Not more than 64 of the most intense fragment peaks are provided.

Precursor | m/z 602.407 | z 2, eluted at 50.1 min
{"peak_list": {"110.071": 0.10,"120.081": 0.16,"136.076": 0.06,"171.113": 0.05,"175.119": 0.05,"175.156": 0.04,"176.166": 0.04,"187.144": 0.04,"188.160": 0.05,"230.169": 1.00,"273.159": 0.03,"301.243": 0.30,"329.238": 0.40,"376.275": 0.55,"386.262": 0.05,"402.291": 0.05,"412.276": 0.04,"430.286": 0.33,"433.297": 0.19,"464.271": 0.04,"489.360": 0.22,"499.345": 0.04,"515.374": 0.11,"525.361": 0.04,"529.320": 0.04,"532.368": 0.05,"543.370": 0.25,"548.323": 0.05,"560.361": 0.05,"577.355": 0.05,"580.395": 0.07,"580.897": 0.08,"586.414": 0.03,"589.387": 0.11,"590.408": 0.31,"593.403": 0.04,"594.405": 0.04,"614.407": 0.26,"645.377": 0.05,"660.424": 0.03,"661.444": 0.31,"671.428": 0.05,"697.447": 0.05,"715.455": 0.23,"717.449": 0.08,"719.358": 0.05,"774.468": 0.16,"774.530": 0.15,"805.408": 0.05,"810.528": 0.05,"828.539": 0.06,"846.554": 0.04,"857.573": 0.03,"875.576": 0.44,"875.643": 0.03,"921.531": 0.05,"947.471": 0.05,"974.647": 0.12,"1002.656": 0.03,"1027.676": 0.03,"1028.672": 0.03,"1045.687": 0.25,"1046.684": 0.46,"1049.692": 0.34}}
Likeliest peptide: [TMT6plex]-VTLATLK[TMT6plex]
Confidence: very high
Mods: a TMT 6/10/11-plex tag on the N-terminus and a TMT 6/10/11-plex tag on K7
Molecular formula: C50[13C]8H104N10[15N]2O14
Matched intensity: 61%
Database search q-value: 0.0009
Protein: Nucleophosmin (Npm1, Q61937)
Residues: 74-80
Organism: Mus musculus
Residues whose order the peaks leave open: none
Matched peaks:
mz,ion
230.169,whole tag
301.243,a1
329.238,b1
376.275,y1
402.291,a2
412.276,b2-18
430.286,b2
489.360,y2
515.374,a3
525.361,b3-18
543.370,b3
586.414,a4
590.408,y3
593.403,parent-18^2
614.407,b4
661.444,y4
697.447,b5-18
715.455,b5
774.530,y5
810.528,b6-18
828.539,b6
857.573,y6-18
875.576,y6

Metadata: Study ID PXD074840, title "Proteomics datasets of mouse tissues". Taxon: Mus musculus. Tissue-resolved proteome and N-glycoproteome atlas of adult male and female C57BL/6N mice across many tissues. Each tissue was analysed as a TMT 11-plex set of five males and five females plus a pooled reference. Experimental condition: strain: C57BL/6N; sex: male and female mixed in TMT set. Protease: trypsin. Instrument: Orbitrap Exploris 240, HCD.